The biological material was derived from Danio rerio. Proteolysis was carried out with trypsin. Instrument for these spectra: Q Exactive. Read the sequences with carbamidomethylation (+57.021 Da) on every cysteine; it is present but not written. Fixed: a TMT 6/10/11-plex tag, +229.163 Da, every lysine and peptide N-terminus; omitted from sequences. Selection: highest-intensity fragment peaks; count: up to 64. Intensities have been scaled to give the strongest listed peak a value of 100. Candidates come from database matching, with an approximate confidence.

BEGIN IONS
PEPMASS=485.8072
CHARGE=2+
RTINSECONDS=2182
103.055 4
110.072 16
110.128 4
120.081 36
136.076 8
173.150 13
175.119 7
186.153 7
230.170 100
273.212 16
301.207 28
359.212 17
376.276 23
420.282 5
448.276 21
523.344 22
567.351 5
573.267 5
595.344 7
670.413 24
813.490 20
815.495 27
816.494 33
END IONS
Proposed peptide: not identified